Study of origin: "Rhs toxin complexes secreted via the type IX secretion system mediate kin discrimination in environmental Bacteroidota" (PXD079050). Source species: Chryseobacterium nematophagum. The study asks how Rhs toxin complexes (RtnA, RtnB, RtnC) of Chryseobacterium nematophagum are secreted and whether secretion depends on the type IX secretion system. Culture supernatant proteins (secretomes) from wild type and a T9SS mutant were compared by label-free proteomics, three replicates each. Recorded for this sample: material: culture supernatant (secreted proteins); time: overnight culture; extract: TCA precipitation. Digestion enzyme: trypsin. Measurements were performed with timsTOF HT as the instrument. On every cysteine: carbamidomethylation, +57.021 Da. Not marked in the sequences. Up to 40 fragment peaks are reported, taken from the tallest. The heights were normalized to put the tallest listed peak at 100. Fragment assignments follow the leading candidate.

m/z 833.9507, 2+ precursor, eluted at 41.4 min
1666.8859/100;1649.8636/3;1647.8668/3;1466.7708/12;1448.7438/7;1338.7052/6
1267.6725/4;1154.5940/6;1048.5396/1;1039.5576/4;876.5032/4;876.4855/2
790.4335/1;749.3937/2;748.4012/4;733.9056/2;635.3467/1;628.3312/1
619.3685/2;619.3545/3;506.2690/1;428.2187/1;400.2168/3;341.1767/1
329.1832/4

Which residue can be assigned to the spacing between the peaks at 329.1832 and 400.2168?
The spacing of 71.0336 matches alanine (A), whose residue mass is 71.0371.

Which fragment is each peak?
506.2690	y(4)
619.3545	y(5)
748.4012	y(6)
876.5032	y(7)
1039.5576	y(8)
1154.5940	y(9)
1267.6725	y(10)
1338.7052	y(11)
1466.7708	y(12)
790.4335	y(13) 2+
329.1832	b(3)
400.2168	b(4)
628.3312	b(6)
1048.5396	b(9)
1448.7438	y(12)-H2O
1666.8859	prec

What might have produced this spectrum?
{"SIQALDYKELTMVR": 0.99}